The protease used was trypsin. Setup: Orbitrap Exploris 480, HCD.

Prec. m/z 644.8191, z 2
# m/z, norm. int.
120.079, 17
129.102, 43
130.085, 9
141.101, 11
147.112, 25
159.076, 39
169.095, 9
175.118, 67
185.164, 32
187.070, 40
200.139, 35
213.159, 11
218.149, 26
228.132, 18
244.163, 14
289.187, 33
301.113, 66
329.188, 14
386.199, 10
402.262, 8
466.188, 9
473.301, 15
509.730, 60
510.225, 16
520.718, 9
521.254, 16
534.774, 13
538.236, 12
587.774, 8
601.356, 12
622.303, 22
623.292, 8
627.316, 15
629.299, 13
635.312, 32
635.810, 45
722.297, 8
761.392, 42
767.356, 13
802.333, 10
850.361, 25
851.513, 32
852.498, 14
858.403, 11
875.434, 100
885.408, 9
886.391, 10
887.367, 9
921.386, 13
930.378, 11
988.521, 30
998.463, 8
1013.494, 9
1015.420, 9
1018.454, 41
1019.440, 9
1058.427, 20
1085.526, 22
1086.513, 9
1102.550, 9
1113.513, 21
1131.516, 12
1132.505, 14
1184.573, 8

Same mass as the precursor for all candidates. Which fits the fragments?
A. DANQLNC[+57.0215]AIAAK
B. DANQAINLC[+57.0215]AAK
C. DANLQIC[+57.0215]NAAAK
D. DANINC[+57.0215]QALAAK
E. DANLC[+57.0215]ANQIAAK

Candidate D. Totals of matched b and y ions: 9 for A, 7 for B, 8 for C, 12 for D and 9 for E.

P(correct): 0.99
Fragment annotation: 129.10 -> y1-H2O; 130.09 -> y1-NH3; 147.11 -> y1; 159.08 -> a2; 187.07 -> b2; 200.14 -> y2-H2O; 218.15 -> y2; 228.13 -> internal NI; 289.19 -> y3; 301.11 -> b3; 473.30 -> y5; 510.23 -> b5-H2O; 601.36 -> y6; 635.81 -> precursor-H2O^2+; 761.39 -> y7; 858.40 -> y8-NH3; 875.43 -> y8; 887.37 -> b8; 988.52 -> y9; 1085.53 -> y10-NH3; 1102.55 -> y10